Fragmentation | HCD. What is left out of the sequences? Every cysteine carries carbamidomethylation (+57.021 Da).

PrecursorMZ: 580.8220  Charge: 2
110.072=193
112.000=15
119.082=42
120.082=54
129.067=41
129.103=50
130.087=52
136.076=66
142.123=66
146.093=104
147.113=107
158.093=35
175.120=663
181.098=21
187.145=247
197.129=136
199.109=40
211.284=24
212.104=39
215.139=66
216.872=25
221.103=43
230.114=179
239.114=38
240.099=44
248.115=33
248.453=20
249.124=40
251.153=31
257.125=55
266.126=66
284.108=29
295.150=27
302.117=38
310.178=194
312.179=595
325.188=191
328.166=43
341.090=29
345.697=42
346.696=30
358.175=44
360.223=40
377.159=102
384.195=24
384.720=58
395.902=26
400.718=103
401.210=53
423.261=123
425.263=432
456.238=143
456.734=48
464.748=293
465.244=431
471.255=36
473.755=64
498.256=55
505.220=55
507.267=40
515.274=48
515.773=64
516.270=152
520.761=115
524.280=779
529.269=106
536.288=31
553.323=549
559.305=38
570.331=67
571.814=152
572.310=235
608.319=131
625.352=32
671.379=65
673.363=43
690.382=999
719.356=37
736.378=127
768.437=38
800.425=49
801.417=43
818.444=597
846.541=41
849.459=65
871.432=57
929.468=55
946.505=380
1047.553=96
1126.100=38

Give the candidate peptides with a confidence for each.
ITQQHQIHR
How sure: confident, 99%
Close rivals: n/a

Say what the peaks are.
y5 690.382; y8^2 524.280; y1 175.120; y6 818.444; y2 312.179; y4 553.323; y3 425.263; y7-17^2 465.244; y7 946.505; a2 187.145; precursor-17^2 572.310; imm(H) 110.072; b3-18 325.188; int. TQ 230.114; int. HQIH 516.270; precursor-18^2 571.814; b2-18 197.129; b5 608.319; b6 736.378; y8 1047.553; b2 215.139; int. QH 266.126; b7 849.459; y7^2 473.755; int. QQ 257.125; y7-17 929.468; y6-17^2 401.210; y8-18^2 515.274; int. TQQ 358.175; y6-17 801.417; y5-17 673.363; y5^2 345.697; int. QHQI 507.267; int. TQ-18 212.104; b6-17 719.356; b4 471.255; y1-17 158.093; int. IH 251.153; y2-17 295.150